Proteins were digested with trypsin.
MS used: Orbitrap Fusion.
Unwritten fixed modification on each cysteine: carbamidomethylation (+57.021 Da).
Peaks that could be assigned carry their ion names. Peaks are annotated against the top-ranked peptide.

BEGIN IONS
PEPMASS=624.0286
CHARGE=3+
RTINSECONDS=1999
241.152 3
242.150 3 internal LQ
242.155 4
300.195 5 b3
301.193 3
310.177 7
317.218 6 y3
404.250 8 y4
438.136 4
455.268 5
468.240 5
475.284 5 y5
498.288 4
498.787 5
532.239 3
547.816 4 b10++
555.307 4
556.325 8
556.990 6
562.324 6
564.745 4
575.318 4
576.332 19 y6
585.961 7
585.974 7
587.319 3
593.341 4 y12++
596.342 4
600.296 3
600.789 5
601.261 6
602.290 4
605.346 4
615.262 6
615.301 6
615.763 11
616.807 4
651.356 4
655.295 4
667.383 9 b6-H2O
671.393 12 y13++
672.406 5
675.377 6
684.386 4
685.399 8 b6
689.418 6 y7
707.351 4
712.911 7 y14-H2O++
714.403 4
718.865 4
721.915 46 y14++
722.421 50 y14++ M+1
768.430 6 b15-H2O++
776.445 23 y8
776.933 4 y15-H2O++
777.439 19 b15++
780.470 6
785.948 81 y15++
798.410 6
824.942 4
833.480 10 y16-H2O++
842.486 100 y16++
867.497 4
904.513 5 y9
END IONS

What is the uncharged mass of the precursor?
1869.064 Da. Working: subtract the proton mass 1.00728 from the m/z, then multiply by 3.

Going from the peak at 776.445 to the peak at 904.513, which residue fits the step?
Here the gap is 128.068, a match for glutamine (Q) with its residue mass of 128.059.

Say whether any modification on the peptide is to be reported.
No, none.

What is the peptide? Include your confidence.
SVLQTRPLAQSLTASLGK
Confidence: 99%

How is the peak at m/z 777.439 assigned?
What appears at m/z 777.439 is b15++, namely the first 15 residues (SVLQTRPLAQSLTAS), charge 2+.

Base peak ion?
m/z 842.486 is labelled y16++, which refers to the last 16 residues (LQTRPLAQSLTASLGK), charge 2+.

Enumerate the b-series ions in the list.
b3, b6, b10 and b15.